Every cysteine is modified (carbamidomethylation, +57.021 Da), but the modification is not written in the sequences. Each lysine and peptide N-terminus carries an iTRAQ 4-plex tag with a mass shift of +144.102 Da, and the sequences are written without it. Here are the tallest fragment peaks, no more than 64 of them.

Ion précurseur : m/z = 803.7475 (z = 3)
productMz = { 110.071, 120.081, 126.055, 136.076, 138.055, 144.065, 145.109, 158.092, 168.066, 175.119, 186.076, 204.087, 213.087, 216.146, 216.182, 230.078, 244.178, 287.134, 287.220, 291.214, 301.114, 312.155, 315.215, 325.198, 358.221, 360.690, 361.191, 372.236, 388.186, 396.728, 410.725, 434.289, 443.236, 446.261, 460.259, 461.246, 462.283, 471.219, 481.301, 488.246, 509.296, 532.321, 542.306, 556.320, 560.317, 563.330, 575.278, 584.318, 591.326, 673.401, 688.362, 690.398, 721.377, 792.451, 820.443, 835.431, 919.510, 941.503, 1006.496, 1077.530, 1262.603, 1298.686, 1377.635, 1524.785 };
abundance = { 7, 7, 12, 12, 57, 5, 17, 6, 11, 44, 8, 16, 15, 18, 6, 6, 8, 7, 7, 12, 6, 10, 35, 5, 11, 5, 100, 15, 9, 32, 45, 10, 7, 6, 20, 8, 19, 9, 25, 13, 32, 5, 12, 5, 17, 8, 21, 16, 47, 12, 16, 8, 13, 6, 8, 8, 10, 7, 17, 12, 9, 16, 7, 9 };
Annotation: 110.071: imm. H, 120.081: imm. F, 145.109: tag ion, 158.092: y1-NH3, 175.119: y1, 213.087: int PD, 216.182: a1, 230.078: int N(+0.98)N, 244.178: b1, 287.134: y2-NH3, 287.220: a2, 301.114: int N(+0.98)NA, 312.155: int PDV, 315.215: b2, 361.191: b6++, 372.236: b3, 410.725: b7++, 460.259: b8++, 471.219: y4-NH3, 481.301: a4, 488.246: y4, 509.296: b4, 575.278: y5, 688.362: y6, 721.377: b6, 792.451: a7, 820.443: b7, 835.431: y7, 919.510: b8, 1006.496: y9, 1077.530: y10, 1262.603: y12, 1377.635: y13
ID: VAGHPDVVIN(+0.98)NAAGNFISPSER
Estimated probability: 90%
Could also be: VAGHPDVVINN(+0.98)AAGNFISPSER, probability 5%
Too few site-determining ions to place the modification firmly.
Modified residues: deamidation on N10
Molecular formula: C102[13C]3H165N30[15N]O34
Theoretical neutral mass: 2408.2206 Da
Precursor error: +0.0 ppm
Matched intensity: 57%
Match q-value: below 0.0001
Protein: 2,4-dienoyl-CoA reductase [(3E)-enoyl-CoA-producing], mitochondrial (Decr1, Q9CQ62)
Taxon: Mus musculus
Order not shown by the fragments: P5-D6, N11-A12, G14-N15, P19-E21

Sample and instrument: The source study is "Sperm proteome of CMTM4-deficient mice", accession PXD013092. The sample derives from Mus musculus. Cmtm4 knockout mice made by CRISPR-Cas9 show male infertility. Sperm proteins from pooled knockout and wild-type mice were compared by iTRAQ-labelled quantitative proteomics. Recorded for this sample: material: sperm; itraq mix: Cmtm4 knockout and wild type. Peptides were generated by digestion with trypsin. Spectra from Q Exactive.